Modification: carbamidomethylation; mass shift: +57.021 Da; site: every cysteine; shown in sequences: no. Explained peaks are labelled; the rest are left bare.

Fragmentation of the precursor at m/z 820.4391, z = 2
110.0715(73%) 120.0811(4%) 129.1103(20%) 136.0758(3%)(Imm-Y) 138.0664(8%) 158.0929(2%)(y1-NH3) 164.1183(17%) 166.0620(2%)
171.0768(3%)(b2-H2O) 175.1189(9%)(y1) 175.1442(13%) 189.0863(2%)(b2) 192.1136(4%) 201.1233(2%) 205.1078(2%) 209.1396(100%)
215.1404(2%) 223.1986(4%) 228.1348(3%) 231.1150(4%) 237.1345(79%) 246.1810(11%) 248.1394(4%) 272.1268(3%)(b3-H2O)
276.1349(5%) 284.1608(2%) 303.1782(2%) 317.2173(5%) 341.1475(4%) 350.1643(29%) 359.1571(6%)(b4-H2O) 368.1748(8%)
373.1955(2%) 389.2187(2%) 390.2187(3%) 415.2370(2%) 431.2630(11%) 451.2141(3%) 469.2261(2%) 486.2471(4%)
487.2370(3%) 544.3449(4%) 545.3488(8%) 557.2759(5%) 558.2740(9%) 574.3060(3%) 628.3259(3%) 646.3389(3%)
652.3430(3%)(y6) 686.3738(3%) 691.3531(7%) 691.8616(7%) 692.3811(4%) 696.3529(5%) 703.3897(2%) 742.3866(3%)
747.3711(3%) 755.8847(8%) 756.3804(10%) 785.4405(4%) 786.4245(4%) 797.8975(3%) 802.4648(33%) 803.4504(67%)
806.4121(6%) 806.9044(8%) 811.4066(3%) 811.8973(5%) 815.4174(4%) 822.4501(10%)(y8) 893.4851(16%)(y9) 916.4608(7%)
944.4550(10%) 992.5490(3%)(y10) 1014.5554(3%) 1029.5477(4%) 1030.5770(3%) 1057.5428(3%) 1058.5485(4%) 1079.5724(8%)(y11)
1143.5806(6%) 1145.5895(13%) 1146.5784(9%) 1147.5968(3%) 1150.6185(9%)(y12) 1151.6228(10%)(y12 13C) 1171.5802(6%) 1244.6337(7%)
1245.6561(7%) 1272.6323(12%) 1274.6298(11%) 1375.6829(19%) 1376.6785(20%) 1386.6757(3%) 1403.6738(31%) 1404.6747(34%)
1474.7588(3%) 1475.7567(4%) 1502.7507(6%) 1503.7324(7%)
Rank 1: STTSIASVAGLTAAAYR
Probability correct: 80%

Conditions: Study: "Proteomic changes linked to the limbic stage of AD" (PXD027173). The sample is from Homo sapiens. Sample conditions: material: brain tissue, entorhinal cortex; clinical group: Alzheimer's disease (Braak stage III-IV); extract: NAS-d3 chemical acetylation, unenriched peptides (global proteome and acetylome). Enzymatic digestion was performed using trypsin. Spectra were recorded on Q Exactive HF using HCD fragmentation.